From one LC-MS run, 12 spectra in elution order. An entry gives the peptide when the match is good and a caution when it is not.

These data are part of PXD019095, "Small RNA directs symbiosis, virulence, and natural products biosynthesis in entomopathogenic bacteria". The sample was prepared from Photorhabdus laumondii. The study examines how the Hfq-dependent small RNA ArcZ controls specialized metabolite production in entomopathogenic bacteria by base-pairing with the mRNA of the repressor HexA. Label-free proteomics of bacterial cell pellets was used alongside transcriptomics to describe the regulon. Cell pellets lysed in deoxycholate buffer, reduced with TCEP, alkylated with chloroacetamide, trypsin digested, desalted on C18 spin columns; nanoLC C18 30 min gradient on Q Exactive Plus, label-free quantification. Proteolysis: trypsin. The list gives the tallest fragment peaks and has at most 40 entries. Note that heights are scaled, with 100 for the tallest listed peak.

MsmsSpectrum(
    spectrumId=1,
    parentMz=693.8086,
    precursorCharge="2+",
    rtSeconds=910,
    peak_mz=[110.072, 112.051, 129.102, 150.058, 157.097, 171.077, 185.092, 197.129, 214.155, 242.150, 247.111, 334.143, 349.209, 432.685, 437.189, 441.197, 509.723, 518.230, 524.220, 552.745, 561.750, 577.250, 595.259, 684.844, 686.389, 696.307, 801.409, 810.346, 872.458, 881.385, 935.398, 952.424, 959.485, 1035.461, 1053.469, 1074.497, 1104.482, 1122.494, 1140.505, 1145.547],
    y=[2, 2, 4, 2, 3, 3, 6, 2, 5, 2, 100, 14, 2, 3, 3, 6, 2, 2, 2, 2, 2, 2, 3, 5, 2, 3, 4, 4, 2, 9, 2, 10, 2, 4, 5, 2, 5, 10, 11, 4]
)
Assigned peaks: no assignments
Hits: unassigned

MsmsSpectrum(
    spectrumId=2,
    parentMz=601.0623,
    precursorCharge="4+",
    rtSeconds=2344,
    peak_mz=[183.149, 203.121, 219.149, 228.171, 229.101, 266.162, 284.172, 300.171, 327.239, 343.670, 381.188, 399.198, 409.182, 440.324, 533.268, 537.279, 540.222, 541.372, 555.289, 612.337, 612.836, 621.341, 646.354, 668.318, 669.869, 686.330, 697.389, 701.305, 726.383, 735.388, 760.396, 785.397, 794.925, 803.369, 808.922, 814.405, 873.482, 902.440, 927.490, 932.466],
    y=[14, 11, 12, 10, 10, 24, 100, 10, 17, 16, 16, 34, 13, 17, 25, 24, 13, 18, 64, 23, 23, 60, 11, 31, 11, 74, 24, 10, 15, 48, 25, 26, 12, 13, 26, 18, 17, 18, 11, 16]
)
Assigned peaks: no assignments
Hits: no confident match

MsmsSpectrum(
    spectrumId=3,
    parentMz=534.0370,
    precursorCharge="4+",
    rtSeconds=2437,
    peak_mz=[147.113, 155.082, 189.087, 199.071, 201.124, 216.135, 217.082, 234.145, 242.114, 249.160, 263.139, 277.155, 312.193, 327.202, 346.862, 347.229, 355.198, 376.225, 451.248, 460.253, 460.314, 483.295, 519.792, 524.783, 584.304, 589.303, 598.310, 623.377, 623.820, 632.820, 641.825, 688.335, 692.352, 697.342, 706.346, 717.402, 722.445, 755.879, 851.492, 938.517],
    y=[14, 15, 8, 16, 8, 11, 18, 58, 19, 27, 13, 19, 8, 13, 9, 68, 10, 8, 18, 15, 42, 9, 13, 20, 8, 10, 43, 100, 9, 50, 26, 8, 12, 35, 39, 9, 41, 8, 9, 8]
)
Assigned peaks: no assignments
Hits: no confident match

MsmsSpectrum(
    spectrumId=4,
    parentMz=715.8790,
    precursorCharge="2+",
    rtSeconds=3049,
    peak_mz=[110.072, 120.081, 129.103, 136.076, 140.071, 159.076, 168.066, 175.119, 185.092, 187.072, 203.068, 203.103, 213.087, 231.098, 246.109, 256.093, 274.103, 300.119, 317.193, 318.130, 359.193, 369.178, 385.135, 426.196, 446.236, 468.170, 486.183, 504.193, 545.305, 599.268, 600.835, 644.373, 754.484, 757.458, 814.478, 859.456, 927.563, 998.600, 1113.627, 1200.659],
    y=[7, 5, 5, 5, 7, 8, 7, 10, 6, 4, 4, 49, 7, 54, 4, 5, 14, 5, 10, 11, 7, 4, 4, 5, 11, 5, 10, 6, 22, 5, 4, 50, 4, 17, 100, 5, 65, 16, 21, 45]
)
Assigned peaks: no assignments
Hits: not identified

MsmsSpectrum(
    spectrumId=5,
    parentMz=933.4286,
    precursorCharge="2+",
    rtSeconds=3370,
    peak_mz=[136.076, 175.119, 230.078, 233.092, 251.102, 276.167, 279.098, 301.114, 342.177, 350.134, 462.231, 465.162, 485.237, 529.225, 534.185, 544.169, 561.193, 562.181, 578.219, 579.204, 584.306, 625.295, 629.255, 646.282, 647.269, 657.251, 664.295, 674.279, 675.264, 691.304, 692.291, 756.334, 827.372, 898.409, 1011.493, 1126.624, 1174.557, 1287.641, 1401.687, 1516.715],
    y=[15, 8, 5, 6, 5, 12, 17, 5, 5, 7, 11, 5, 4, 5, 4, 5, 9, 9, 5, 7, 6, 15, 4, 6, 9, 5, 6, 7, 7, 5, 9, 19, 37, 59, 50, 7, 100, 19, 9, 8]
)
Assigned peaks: no assignments
Hits: no reliable match

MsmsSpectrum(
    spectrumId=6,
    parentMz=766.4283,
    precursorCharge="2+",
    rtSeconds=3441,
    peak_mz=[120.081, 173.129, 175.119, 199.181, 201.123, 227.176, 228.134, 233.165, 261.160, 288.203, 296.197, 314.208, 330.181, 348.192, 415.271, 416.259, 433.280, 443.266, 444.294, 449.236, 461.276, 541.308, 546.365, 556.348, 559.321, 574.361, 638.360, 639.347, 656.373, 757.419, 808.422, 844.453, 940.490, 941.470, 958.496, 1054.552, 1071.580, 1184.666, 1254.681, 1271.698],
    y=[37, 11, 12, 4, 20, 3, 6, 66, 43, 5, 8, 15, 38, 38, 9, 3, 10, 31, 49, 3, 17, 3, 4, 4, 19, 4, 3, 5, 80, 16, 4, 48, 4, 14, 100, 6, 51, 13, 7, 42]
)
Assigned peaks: no assignments
Hits: unassigned

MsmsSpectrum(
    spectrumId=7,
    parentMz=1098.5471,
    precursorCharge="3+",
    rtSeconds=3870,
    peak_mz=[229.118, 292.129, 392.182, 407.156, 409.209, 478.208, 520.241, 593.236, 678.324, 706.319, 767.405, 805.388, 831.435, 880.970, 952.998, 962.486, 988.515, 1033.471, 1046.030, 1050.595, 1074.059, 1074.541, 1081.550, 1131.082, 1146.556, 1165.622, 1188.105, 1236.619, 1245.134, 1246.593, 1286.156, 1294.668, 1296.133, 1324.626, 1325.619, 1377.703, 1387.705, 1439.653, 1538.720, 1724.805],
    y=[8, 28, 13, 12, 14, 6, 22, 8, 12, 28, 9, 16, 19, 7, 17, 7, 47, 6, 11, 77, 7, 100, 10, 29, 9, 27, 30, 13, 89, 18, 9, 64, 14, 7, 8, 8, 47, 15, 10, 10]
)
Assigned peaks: no assignments
Hits: no reliable match

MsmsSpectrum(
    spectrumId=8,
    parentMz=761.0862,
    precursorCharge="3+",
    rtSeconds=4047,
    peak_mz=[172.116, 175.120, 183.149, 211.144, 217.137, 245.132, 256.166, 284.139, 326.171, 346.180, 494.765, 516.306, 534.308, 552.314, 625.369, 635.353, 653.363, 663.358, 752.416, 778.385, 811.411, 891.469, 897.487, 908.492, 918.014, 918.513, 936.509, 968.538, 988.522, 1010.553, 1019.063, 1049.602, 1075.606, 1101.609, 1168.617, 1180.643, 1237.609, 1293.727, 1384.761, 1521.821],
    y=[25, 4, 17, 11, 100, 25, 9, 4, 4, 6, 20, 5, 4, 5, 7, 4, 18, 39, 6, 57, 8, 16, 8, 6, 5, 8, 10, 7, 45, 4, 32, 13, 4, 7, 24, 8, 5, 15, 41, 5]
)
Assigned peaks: no assignments
Hits: no reliable match

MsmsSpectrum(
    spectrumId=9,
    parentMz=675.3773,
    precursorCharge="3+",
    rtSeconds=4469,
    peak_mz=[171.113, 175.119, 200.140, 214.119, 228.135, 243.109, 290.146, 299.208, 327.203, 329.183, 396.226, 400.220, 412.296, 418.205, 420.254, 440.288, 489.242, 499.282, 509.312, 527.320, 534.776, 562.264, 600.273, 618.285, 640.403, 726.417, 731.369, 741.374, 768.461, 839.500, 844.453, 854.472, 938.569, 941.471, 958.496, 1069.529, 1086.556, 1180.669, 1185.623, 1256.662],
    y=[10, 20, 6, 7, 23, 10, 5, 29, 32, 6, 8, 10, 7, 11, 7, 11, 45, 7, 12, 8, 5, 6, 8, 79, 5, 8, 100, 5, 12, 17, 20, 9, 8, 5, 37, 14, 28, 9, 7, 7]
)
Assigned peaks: no assignments
Hits: unknown

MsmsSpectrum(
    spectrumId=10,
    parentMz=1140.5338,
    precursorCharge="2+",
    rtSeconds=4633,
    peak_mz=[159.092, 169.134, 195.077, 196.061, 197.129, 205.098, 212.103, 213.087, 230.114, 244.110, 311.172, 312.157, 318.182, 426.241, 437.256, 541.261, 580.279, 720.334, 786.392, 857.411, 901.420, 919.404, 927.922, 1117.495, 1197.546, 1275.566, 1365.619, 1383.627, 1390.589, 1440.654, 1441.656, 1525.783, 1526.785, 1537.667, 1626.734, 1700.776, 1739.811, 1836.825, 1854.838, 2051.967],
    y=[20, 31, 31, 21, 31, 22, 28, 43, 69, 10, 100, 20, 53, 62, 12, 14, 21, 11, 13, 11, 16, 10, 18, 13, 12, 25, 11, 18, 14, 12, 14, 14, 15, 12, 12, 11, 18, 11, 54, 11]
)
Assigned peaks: no assignments
Hits: no confident match

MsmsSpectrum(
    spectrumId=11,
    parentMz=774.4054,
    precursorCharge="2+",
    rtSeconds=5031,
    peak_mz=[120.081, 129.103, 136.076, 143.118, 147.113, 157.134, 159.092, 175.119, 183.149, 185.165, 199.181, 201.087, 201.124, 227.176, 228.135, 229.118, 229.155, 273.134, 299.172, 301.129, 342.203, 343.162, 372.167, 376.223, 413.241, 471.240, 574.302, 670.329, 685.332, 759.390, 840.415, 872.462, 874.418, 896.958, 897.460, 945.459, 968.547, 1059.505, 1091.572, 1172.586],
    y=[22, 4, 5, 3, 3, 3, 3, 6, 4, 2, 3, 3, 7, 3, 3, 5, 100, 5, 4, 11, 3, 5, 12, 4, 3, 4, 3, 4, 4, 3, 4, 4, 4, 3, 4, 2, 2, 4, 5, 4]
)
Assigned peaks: no assignments
Hits: no confident match

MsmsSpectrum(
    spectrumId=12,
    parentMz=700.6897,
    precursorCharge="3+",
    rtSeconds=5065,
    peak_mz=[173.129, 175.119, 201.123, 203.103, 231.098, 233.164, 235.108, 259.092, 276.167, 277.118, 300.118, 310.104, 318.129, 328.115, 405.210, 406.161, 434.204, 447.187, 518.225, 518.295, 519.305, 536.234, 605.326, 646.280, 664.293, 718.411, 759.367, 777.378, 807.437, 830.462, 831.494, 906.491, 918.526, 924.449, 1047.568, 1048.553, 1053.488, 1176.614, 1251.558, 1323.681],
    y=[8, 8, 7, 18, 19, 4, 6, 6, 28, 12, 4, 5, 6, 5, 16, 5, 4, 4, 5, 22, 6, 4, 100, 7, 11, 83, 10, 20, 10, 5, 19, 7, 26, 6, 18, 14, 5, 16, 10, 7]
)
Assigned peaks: no assignments
Hits: not identified